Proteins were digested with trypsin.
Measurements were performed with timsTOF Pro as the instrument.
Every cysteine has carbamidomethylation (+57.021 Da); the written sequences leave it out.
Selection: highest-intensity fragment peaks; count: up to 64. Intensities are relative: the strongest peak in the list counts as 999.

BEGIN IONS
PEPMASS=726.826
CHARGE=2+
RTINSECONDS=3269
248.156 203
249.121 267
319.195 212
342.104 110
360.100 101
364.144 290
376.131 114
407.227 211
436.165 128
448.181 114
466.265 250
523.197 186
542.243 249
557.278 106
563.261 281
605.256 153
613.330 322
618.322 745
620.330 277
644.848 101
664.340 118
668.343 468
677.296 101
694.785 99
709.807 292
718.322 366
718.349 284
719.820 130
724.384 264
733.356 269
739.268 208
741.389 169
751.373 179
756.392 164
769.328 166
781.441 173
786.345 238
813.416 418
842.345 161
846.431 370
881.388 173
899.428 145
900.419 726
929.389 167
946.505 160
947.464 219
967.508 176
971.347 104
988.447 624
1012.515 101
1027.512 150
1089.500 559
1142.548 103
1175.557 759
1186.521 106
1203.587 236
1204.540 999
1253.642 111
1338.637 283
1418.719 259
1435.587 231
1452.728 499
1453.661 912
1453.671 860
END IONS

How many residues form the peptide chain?
12 residues.

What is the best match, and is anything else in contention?
TFDTSCQFFATK
How sure: very strong

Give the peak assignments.
248.16 -> y2, 249.12 -> b2, 319.20 -> y3, 364.14 -> b3, 436.17 -> CQF internal, 466.27 -> y4, 523.20 -> SCQF internal, 613.33 -> y5, 718.32 -> precursor-NH3++, 741.39 -> y6, 988.45 -> y8, 1089.50 -> y9, 1186.52 -> y10-H2O, 1204.54 -> y10